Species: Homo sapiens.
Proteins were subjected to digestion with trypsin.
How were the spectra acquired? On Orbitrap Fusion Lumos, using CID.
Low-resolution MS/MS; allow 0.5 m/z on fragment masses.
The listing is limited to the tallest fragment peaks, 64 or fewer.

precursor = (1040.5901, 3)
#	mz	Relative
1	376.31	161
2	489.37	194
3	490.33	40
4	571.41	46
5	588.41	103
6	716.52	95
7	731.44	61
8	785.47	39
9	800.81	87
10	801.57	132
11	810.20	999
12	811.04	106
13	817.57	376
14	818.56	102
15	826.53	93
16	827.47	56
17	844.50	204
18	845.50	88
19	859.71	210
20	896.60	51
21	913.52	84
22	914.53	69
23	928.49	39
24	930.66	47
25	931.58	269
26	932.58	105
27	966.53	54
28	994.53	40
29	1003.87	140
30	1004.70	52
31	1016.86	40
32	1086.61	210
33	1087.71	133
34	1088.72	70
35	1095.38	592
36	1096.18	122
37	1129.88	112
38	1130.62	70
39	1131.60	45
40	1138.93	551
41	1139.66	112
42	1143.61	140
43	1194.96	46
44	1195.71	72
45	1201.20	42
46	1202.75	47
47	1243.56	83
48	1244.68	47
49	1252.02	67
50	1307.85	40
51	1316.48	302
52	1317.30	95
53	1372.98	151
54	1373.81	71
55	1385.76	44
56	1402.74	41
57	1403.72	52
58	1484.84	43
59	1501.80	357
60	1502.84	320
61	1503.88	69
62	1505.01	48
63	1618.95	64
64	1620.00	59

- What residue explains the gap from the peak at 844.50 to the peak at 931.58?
  That is a gap of 87.08, so it matches serine (S) (residue mass 87.03).

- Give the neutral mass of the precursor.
  Mass (neutral) 3118.748 Da, computed as (m/z − 1.00728) × 3.

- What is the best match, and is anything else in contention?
  TFQLQLLSPSSSIVPAFNTGTITQVIK(tmt) - 0.99

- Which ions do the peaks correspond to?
  - 376.31: y1
- 489.37: y2
- 588.41: y3
- 716.52: y4
- 817.57: y5
- 930.66: y6
- 1618.95: y13
- 810.20: y13(2+)
- 859.71: y14(2+)
- 1095.38: y19(2+)
- 1138.93: y20(2+)
- 1252.02: y22(2+)
- 731.44: b6
- 844.50: b7
- 931.58: b8
- 1402.74: b13
- 1501.80: b14
- 1316.48: b25(2+)
- 1372.98: b26(2+)
- 571.41: y3-NH3
- 1129.88: y20-H2O(2+)
- 913.52: b8-H2O
- 1385.76: b13-NH3
- 1484.84: b14-NH3
- 826.53: b7-H2O or b16-H2O(2+)
- 1143.61: b22-H2O(2+) or b22-NH3(2+)
- 818.56: y5+i
- 845.50: b7+i
- 932.58: b8+i
- 1502.84: b14+i
- 1620.00: y13+i

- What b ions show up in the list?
  b6, b7, b8, b13, b14, b25 and b26.

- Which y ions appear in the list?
  y1, y2, y3, y4, y5, y6, y13, y14, y19, y20 and y22.

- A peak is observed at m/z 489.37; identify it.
  The peak at m/z 489.37 is assigned to y2, which represents the last 2 residues (IK), charge 1+.

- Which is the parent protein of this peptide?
  AP-1 complex subunit gamma-1 (AP1G1, O43747), residues 757 to 783.